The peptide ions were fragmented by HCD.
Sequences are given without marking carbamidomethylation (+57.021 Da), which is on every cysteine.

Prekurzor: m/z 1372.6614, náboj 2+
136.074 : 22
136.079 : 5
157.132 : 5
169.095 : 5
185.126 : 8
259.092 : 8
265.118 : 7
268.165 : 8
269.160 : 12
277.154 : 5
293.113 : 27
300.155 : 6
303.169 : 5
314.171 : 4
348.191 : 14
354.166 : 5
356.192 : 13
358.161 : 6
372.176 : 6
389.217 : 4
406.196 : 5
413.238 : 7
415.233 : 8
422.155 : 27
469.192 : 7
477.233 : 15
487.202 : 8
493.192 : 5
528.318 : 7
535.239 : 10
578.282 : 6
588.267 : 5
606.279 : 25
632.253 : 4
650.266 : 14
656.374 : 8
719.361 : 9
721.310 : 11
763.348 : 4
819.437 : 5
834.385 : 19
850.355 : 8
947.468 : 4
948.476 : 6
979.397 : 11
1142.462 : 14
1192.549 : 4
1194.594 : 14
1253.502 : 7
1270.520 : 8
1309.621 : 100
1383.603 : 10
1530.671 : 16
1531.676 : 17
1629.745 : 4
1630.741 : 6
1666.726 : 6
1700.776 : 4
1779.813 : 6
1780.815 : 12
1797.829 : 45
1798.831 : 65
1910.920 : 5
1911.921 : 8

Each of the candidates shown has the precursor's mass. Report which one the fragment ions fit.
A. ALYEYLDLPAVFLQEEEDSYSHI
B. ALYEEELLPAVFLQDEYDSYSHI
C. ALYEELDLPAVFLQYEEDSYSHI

Which one? C, ALYEELDLPAVFLQYEEDSYSHI. Matched b and y ions per candidate: 9 for A, 7 for B and 20 for C.

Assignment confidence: 0.99
Annotated peaks:
immonium Y 136.07
a2 157.13
internal PA 169.10
b2 185.13
internal EE 259.09
internal YE-CO 265.12
internal PAV 268.17
y2 269.16
internal LY 277.15
internal YE 293.11
b3 348.19
internal EEL-H2O 354.17
y3 356.19
internal ELD 358.16
internal EEL 372.18
internal FLQ 389.22
internal LYE 406.20
internal PAVF 415.23
internal YEE 422.16
b4 477.23
internal EELD 487.20
internal PAVFL 528.32
internal LYEE 535.24
a5 578.28
b5-H2O 588.27
b5 606.28
internal PAVFLQ 656.37
b6 719.36
y6 721.31
b7 834.39
y7 850.36
b8 947.47
y8 979.40
y9 1142.46
y10-NH3 1253.50
y10 1270.52
y11 1383.60
y12 1530.67
y12 M+1 1531.68
y13 1629.75
y13 M+1 1630.74
y14 1700.78
y15-H2O 1779.81
y15-NH3 1780.82
y15 1797.83
y15 M+1 1798.83
y16 1910.92
y16 M+1 1911.92